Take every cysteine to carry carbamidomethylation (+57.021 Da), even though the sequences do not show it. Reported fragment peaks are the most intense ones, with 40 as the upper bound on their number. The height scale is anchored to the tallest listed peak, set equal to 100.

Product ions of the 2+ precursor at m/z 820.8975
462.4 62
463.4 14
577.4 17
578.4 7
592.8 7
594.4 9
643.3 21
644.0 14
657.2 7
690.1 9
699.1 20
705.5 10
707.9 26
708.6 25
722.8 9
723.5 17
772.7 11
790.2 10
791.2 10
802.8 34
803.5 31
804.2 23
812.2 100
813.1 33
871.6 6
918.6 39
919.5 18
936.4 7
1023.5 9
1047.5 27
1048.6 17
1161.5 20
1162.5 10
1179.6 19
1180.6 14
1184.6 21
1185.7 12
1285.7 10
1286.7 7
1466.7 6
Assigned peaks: 462.4 y4, 577.4 y5 +D, 705.5 y6 +K, 918.6 y8 +VN, 1184.6 y10 +HE, 592.8 y10²⁺, 1285.7 y11 +T, 643.3 y11²⁺, 707.9 y12²⁺ +E, 772.7 y13²⁺ +E, 594.4 b5, 723.5 b6 +E, 936.4 b8 +VN, 1179.6 b10 +KD, 1466.7 b13 +SSL, 699.1 y12-H2O²⁺, 1161.5 b10-H2O, 1047.5 y9 or b9-NH3, 812.2 parent-H2O²⁺, 463.4 y4 iso1, 578.4 y5 iso1, 919.5 y8 iso1, 1180.6 b10 iso1, 1185.7 y10 iso1, 1286.7 y11 iso1
First choice: PEETHEVNKDSSLR
Conf.: 99%
Competing matches: none in contention
Modifications: none
Molecular formula: C67H109N21O27
Calculated monoisotopic mass: 1639.7802 Da
Bonds covered: 10 of 13
From protein: DNA-directed RNA polymerase subunit beta' (rpoC2, B1XHW1)
Location: 627-640
Measured neutral mass: 1639.780 Da
Cleavage: one end was not made by the enzyme
Order not shown by the fragments: V7-N8, S11-L13

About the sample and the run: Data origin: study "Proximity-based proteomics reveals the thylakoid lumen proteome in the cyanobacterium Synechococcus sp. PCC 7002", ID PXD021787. Species in the dataset: Synechococcus sp. and Picosynechococcus sp. PCC 7002. Recorded for this sample: strain: PCC 7002; material: cells; medium: A+ medium, 37 °C, continuous light; treatment: biotin-phenol 2.5 mM 30 min then H2O2 10 mM 1 min (APEX2 labelling); extract: streptavidin enrichment of biotinylated proteins, on-bead trypsin digest. Enzyme used for proteolysis: trypsin. Acquired on Q Exactive HF-X. Low-resolution MS/MS; allow 0.5 m/z on fragment masses.